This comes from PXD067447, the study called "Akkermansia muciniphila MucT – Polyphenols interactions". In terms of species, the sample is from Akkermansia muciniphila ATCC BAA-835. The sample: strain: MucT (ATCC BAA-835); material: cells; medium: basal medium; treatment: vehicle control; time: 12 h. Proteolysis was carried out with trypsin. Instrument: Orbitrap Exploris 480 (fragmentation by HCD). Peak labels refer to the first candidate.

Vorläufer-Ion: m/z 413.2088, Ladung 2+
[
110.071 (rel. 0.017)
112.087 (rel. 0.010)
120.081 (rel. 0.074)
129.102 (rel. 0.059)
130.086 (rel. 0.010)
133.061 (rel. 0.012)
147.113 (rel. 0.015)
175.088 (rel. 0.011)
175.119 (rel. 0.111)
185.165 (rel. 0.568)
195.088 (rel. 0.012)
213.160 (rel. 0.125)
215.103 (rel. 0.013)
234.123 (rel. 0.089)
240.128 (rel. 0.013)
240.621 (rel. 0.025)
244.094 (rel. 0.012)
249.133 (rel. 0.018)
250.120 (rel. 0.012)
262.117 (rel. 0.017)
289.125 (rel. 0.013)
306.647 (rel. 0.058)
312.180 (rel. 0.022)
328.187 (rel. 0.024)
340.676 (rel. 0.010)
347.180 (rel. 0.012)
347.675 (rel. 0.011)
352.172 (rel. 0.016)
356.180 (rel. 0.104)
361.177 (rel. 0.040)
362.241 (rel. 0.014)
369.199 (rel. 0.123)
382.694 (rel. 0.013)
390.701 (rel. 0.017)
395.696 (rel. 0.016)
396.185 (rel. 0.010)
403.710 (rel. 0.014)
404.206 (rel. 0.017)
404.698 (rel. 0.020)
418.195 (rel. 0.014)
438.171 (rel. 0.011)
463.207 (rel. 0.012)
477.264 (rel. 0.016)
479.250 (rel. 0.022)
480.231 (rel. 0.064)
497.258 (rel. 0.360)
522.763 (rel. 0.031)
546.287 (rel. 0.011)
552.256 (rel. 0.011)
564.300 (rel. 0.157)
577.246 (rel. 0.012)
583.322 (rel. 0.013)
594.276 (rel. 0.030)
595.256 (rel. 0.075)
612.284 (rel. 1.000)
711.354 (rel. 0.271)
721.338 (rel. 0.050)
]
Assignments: imm F at 120.081, y1-H2O at 129.102, y1-NH3 at 130.086, y1 at 147.113, a2 at 234.123, b2 at 262.117, y6-H2O 2+ at 347.180, y6-NH3 2+ at 347.675, y6 2+ at 356.180, y3 at 362.241, precursor-H2O 2+ at 404.206, precursor-NH3 2+ at 404.698, int. SDKS at 418.195, y4 at 477.264, y5-H2O at 546.287, y5 at 564.300, y6 at 711.354
Top candidate: NFSDKSK
Confidence: 0.99
Alternatives: none close
Monoisotopic mass: 824.4028 Da
Error: +0.3 ppm
Intensity explained: 23%
Bond coverage: 5 of 6
Source protein: Beta-hexosaminidase Amuc_2136 (Amuc_2136, B2UPR7)
Neutral mass: 824.403 Da
Order not shown by the fragments: K5-S6
Probable co-eluting peptide: LVDQGHR/2 at m/z 412.72, with y1 at 175.119, b2 at 213.160, b3 at 328.187, y3 at 369.199, y4 at 497.258, y5 at 612.284